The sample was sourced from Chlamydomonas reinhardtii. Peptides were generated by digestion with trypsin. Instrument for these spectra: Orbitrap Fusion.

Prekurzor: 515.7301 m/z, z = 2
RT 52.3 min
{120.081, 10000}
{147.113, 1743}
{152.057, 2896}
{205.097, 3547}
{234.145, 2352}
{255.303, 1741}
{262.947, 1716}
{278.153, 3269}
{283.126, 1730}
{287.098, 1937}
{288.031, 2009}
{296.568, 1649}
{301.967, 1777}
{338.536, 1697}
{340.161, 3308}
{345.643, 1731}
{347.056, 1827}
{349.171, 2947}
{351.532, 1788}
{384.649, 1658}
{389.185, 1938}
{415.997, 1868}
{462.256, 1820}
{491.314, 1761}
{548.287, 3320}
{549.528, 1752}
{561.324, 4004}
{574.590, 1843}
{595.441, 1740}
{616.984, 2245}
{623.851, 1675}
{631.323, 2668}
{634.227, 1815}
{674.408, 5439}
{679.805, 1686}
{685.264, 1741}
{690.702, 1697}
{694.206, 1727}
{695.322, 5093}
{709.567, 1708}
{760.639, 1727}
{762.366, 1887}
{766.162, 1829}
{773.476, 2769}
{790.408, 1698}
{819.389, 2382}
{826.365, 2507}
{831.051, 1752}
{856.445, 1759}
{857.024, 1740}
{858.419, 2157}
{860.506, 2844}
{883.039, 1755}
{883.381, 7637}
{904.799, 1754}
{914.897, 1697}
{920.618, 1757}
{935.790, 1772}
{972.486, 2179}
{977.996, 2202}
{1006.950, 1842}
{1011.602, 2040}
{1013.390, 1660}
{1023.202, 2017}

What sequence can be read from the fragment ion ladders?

A precursor at m/z 515.7301 with charge 2+ means a neutral mass of 1029.446 Da.

y ladder, read from the C-terminal end, beginning with water plus a proton (19.018):
y1 147.113: +128.095 = K
y2 278.153: +131.040 = M
y 548.287: +270.134 = possibly N + R
y 695.322: +147.035 = M(+15.99)
y 826.365: +131.043 = M
y 883.381: +57.016 = G
From the last y ion to the intact peptide (MH+): 147.07 = F

So far the sequence reads FGMM[+15.9949][gap 270.134]MK, with masses in place of the unread parts.

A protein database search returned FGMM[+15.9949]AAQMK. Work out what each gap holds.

AAQ accounts for the 270.134 gap (calc. 270.133).
The peptide's calculated mass is 1029.445 Da.

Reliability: confident
Peak identities: immonium F 120.081; y1+ 147.113; b2+ 205.097; y2+ 278.153; y3-NH3+ 389.185; y5+ 548.287; y6-CH4SO+ 631.323; y6+ 695.322; y7-CH4SO+ 762.366; y8-CH4SO+ 819.389; y7+ 826.365; y8+ 883.381